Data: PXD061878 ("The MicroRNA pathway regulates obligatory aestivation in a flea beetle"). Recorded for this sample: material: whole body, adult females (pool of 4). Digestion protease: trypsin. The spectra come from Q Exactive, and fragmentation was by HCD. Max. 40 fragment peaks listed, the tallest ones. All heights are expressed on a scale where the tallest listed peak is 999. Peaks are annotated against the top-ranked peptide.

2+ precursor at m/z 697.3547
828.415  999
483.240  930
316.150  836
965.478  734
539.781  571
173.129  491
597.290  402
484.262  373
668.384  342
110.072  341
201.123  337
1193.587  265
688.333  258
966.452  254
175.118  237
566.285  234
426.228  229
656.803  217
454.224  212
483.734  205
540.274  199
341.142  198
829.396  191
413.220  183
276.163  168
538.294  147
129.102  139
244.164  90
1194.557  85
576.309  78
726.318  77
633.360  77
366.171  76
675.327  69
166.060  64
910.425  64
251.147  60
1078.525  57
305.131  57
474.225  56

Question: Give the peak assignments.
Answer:
175.118	y1
276.163	y2
413.220	y3
484.262	y4
668.384	y6
828.415	y7
965.478	y8
483.240	y8(2+)
539.781	y9(2+)
1193.587	y10
597.290	y10(2+)
201.123	b2
316.150	b3
566.285	b5
726.318	b6
173.129	a2
538.294	a5
110.072	immonium H

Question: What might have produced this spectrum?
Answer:
1. TVDIHC[Carbamidomethyl]AIAHTR 99%